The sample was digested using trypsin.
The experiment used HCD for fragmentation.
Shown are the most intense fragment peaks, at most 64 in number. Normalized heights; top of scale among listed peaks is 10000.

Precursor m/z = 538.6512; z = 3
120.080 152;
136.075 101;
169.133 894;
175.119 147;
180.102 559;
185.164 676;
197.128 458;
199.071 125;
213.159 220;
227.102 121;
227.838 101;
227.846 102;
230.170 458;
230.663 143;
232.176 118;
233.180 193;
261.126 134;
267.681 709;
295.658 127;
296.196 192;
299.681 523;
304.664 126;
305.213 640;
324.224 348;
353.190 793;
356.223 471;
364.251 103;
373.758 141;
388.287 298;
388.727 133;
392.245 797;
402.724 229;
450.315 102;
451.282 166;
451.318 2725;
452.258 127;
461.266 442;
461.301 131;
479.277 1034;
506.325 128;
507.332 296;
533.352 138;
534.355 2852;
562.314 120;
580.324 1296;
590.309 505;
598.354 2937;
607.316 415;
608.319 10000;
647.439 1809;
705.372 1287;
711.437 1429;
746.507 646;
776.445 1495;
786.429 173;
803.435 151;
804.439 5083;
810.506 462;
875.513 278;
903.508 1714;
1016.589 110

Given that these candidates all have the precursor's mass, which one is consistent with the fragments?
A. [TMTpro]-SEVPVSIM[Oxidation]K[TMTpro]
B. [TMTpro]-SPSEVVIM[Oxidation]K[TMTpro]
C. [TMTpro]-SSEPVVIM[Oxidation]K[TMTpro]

Best fit: C
Matching b and y ions: 8 for A, 11 for B and 13 for C.

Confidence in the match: high
Marked peaks: 608.319 is b3; 804.439 is b5; 598.354 is y2; 534.355 is y2-CH4SO; 451.318 is y1; 647.439 is y3-CH4SO; 903.508 is b6; 776.445 is a5; 711.437 is y3; 580.324 is a3; 705.372 is b4; 479.277 is b2; 169.133 is internal-PV-CO; 392.245 is b1; 267.681 is y2-CH4SO++; 185.164 is internal-VI-CO; 746.507 is y4-CH4SO; 305.213 is whole tag; 299.681 is y2++; 590.309 is b3-H2O; 356.223 is y3++; 810.506 is y4; 197.128 is internal-PV; 461.266 is b2-H2O; 324.224 is y3-CH4SO++; 875.513 is a6; 213.159 is internal-VI; 296.196 is internal-PVV; 786.429 is b5-H2O; 451.282 is a2; 261.126 is internal-IM[Oxidation]; 227.102 is internal-EP; 1016.589 is b7; 364.251 is a1